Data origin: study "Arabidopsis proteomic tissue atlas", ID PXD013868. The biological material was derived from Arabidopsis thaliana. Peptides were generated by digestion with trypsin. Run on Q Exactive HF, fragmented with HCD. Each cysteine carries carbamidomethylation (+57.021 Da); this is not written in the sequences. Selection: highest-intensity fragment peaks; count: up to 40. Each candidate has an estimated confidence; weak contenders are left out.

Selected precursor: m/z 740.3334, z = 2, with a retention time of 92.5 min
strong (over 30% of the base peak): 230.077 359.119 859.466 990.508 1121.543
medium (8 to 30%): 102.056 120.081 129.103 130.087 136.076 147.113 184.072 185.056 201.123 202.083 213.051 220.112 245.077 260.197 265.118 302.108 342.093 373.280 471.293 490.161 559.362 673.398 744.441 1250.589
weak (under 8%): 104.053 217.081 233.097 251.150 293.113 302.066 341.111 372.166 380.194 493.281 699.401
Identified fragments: [(102.056, "imm. E"), (104.053, "imm. M"), (129.103, "y_1-18"), (130.087, "y_1-17"), (147.113, "y_1"), (202.083, "a_2"), (213.051, "b_2-17"), (217.081, "internal DE-28"), (230.077, "b_2"), (245.077, "internal DE"), (260.197, "y_2"), (341.111, "b_3-18"), (342.093, "b_3-17"), (359.119, "b_3"), (372.166, "internal ANW"), (373.280, "y_3"), (490.161, "b_4"), (559.362, "y_4"), (673.398, "y_5"), (744.441, "y_6"), (859.466, "y_7"), (990.508, "y_8"), (1121.543, "y_9"), (1250.589, "y_10")]
Top candidate: NDEMMDANWILK [99%]
PTMs: none
Chemical formula: C63H98N16O21S2
Monoisotopic mass: 1478.6534 Da
Explained intensity: 81%
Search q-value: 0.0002